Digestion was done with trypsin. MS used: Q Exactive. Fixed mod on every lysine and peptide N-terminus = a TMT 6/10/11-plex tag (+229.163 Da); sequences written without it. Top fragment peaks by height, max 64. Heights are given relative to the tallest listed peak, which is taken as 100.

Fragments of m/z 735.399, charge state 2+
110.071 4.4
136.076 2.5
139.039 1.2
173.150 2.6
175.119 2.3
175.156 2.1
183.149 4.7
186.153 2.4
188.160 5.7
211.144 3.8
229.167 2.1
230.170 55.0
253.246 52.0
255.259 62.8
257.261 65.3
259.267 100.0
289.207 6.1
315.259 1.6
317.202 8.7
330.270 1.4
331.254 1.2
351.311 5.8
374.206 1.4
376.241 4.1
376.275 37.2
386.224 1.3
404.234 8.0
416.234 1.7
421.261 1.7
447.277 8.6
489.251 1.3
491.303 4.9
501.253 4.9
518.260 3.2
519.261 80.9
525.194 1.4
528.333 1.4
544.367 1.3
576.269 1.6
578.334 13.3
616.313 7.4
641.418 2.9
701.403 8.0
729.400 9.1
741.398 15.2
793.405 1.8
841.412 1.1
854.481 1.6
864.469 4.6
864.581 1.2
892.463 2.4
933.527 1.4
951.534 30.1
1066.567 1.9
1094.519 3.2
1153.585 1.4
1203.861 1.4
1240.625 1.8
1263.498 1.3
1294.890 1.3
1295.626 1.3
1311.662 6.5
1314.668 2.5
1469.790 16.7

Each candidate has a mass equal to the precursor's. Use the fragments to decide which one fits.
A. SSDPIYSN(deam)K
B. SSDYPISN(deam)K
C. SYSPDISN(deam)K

The answer is SSDPIYSN(deam)K, option A. Count of matched b and y ions: 15 for A, 11 for B and 7 for C.

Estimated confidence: very strong, 99%
Fragment annotation: 376.275 is y1, 491.303 is y2, 578.334 is y3, 741.398 is y4, 854.481 is y5, 951.534 is y6, 1066.567 is y7, 1153.585 is y8, 317.202 is b1, 404.234 is b2, 519.261 is b3, 616.313 is b4, 729.400 is b5, 892.463 is b6, 1094.519 is b8, 933.527 is y6-H2O, 386.224 is b2-H2O, 501.253 is b3-H2O, 289.207 is a1, 376.241 is a2, 701.403 is a5, 864.469 is a6, 1469.790 is precursor, 374.206 is int PIY, 576.269 is int PIYSN(deam), 136.076 is immonium Y, 230.170 is tag ion